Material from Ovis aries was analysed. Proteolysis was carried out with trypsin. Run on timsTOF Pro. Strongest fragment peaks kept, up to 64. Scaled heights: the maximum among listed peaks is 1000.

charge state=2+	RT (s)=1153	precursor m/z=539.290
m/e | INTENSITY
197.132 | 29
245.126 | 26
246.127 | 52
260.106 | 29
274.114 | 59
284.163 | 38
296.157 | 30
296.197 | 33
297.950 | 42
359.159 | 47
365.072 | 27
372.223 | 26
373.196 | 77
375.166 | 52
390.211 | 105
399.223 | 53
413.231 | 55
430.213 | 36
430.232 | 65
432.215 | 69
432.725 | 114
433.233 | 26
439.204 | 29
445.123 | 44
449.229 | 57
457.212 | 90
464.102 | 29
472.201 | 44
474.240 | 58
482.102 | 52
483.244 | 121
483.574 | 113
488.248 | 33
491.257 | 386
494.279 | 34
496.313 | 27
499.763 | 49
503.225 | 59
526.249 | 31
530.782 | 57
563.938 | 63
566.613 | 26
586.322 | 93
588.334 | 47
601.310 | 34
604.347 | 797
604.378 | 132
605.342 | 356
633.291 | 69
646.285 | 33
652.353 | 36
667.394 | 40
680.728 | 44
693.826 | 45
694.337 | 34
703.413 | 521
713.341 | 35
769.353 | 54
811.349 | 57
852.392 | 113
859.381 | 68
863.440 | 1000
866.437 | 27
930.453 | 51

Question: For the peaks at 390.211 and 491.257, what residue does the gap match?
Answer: They sit 101.046 apart, and that matches threonine (T) (residue mass 101.048).

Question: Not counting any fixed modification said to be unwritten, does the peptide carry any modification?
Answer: Yes. Modification(s): carbamidomethylation on C3.

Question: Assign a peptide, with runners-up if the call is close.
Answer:
  TLC(cam)VLTGASR	99%

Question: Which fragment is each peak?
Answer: 390.211 is y(4); 491.257 is y(5); 604.347 is y(6); 703.413 is y(7); 863.440 is y(8); 375.166 is b(3); 474.240 is b(4); 245.126 is y(2)-NH3; 586.322 is y(6)-H2O; 197.132 is b(2)-H2O; 530.782 is p-NH3²⁺; 260.106 is internal-C(cam)V

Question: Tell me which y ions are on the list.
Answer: y4, y5, y6, y7 and y8.

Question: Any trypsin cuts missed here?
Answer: There are none.